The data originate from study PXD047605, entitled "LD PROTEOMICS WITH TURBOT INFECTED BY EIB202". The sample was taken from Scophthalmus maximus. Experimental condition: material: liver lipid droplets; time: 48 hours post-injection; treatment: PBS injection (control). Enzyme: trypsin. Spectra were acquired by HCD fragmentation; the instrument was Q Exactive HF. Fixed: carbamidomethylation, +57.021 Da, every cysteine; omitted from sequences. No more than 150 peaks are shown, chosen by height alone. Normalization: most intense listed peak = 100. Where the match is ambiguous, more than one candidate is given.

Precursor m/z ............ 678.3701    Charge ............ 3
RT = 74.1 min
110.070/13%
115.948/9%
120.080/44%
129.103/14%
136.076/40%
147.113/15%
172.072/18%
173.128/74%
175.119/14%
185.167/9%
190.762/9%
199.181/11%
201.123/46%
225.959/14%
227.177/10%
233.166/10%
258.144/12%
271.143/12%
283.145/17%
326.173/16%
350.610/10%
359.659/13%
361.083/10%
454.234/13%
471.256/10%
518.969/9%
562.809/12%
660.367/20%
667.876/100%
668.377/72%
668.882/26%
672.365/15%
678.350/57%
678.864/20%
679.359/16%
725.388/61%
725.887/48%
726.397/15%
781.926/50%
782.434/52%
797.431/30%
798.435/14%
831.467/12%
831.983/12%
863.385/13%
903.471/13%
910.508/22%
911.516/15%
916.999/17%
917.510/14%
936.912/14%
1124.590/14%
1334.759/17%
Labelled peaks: 175.119 [y1], 660.367 [y6], 797.431 [y7], 910.508 [y8], 1124.590 [y10], 562.809 [y10^2], 1334.759 [y12], 667.876 [y12^2], 725.388 [y13^2], 781.926 [y14^2], 831.467 [y15^2], 916.999 [y17^2], 201.123 [b2], 258.144 [b3], 471.256 [b5], 454.234 [b5-17], 173.128 [a2], 672.365 [precursor-18^3], 172.072 [GN internal], 326.173 [IDP internal], 110.070 [imm(H)], 668.377 [y12^2 13C], 668.882 [y12^2 13C2], 725.887 [y13^2 13C], 782.434 [y14^2 13C], 798.435 [y7 13C], 911.516 [y8 13C]
Call: SLGNVIDPLDVIHGVSLER
P(correct): 99%
Modified residues: none
Theoretical neutral mass: 2032.0953 Da
Mass error: -3.4 ppm
Cleavages seen: 11 of 18
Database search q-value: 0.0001
Precursor neutral mass: 2032.088 Da
Order not fixed by the main ion series: S1-L2, P8-L9, D10-V11, G14-E18